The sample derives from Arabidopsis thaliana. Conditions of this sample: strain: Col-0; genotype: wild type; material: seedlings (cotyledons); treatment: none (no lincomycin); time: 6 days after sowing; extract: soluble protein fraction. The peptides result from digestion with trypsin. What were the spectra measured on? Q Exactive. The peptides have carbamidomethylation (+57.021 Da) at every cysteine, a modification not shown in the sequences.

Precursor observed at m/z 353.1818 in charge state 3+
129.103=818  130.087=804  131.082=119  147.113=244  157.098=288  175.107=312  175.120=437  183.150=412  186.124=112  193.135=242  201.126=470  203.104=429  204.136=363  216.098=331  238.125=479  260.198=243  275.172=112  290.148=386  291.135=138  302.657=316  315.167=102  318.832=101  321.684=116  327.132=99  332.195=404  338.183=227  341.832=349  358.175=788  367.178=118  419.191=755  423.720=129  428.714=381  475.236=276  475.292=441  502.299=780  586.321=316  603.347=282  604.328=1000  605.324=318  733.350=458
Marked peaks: 175.120 is y1; 290.148 is y2; 419.191 is y3; 302.657 is y5^2; 733.350 is y6; 367.178 is y6^2; 423.720 is y7^2; 315.167 is y8^3; 358.175 is y6-H2O^2
Likeliest peptide: NPIEGKEDR
ID confidence: very strong
Could also be: none found
PTMs: none
Formula: C43H72N14O17
Calculated mass: 1056.5200 Da
Precursor error: +3.4 ppm